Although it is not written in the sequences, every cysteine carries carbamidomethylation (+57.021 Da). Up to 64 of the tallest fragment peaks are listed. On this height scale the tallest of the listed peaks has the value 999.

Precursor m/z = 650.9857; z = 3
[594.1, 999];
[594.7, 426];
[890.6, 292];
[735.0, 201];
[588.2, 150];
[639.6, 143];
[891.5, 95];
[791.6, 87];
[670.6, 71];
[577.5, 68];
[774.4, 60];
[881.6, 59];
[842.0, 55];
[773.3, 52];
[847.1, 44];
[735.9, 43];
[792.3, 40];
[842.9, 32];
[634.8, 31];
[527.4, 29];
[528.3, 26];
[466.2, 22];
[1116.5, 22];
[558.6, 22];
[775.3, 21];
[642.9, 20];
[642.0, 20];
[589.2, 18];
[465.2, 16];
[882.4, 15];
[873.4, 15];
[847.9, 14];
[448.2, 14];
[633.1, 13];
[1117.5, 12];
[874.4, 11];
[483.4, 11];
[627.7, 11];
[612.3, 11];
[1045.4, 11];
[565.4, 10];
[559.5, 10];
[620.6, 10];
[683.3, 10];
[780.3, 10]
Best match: GNPTLEADVHLSNGSFHR
How sure: good
Also possible: none found
Modifications: none
Molecular formula: C83H127N27O28
Monoisotopic mass: 1949.9344 Da
Matched intensity: 61%
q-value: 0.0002
Organism: Ceratopteris richardii
Observed mass: 1949.935 Da
Residues the ladder does not order: G1-N2, V9-R18
What each peak is: {"y16^3": 594.1, "y16^2": 890.6, "y13^2": 735.0, "y16-H2O^3": 588.2, "y14^2": 791.6, "y12^2": 670.6, "y10^2": 577.5, "y16-H2O^2": 881.6, "y15^2": 842.0, "y11^2": 634.8, "b5-NH3": 466.2}

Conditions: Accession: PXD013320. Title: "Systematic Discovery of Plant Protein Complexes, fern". organism=Ceratopteris richardii. Sample conditions: run type: fraction series; material: frond extract; extract: native extract, size exclusion chromatography. The peptides come from proteins digested with trypsin. The mass spectrometer was Orbitrap Fusion. Fragment masses are of low resolution, good to about 0.5 m/z.